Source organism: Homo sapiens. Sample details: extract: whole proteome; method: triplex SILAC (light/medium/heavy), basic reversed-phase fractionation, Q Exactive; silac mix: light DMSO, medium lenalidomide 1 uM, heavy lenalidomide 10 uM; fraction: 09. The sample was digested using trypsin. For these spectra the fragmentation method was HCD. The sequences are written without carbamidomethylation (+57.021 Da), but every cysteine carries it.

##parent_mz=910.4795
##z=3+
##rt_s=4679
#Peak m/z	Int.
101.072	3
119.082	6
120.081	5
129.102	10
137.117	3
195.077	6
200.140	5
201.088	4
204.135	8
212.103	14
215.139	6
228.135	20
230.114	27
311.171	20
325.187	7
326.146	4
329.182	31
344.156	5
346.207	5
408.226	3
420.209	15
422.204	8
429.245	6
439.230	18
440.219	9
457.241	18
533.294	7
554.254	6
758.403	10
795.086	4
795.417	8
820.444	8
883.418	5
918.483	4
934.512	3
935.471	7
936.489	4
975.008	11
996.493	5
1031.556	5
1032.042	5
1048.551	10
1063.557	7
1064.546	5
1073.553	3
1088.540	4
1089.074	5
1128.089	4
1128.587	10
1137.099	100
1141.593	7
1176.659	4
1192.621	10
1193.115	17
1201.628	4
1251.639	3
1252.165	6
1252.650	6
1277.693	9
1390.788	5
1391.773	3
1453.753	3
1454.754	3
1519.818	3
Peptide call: GGITQPNINDSLEITKLDSSIISEGK [0.99]
Modified residues: none
Theoretical neutral mass: 2728.4131 Da
Precursor error: +1.3 ppm
Cleavages seen: 15 of 25
From protein: Cell division cycle protein 27 homolog (CDC27, P30260)
Residues: 416-441
Taxon: Homo sapiens
Measured neutral mass: 2728.417 Da
Labelled peaks: {"101.07": "imm(Q)", "129.10": "y1-H2O", "200.14": "a3", "204.14": "y2", "212.10": "internal-PN", "215.14": "internal-IT", "228.14": "b3", "230.11": "internal-TQ", "311.17": "b4-H2O", "325.19": "internal-PNI", "329.18": "b4", "420.21": "y4", "429.25": "a5", "439.23": "b5-H2O", "440.22": "b5-NH3", "457.24": "b5", "533.29": "y5", "554.25": "internal-PNIND", "820.44": "y8", "935.47": "y9", "975.01": "y18 2+", "1031.56": "y19 2+", "1048.55": "y10", "1128.09": "y21-H2O 2+", "1128.59": "y21-NH3 2+", "1137.10": "y21 2+", "1176.66": "y11", "1192.62": "y22-NH3 2+", "1193.12": "y22-NH3 2+ isotope", "1251.64": "y23 2+", "1277.69": "y12", "1390.79": "y13", "1519.82": "y14"}